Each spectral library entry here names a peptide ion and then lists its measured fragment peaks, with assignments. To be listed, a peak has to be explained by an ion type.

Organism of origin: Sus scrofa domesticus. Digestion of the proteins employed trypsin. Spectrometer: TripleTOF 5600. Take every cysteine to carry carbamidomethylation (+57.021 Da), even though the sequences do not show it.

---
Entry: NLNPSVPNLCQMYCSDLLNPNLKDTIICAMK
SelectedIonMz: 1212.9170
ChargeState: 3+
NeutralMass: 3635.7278
mzs: [2688.246,1403.742,1386.700,1192.652,1079.551,951.467,836.443,744.320,735.384,625.326,622.306,613.277,608.307,607.322,509.221,508.253,485.216,439.227,420.135,398.202,363.100,349.190,342.177,325.186,325.147,289.097,284.159,278.156,266.150,228.134,212.102,211.107,200.138]
intensities: [11,12,11,12,31,33,22,28,10,20,46,26,23,23,55,10,17,13,11,9,19,10,48,41,13,15,10,10,18,100,55,32,37]
annotation: ["y22","y12","y12-NH3","y10","y9","y8","y7","internal PNLCQM","y6","b6","y5","internal PNLCQ","b6-NH3","b6-H2O","y4","b5-H2O","internal PNLC","b4","internal CQM","internal NPSV","internal CSD","y3","b3","internal LNP","b3-NH3","internal CQ","internal PSV","y2","internal PSV-H2O","b2","internal NP","b2-NH3","a2"]
P(correct): 0.99

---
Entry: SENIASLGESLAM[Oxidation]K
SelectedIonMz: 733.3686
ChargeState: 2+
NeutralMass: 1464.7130
mzs: [1135.586,1022.520,1004.503,951.484,901.424,864.451,751.366,715.358,584.271,478.273,331.123,217.082,189.083]
intensities: [12,100,12,46,12,6,50,15,12,12,30,18,9]
annotation: ["y11","y10","y10-H2O","y9","b9","y8","y7","b7","b6-H2O","y4","b3","b2","a2"]
P(correct): 0.90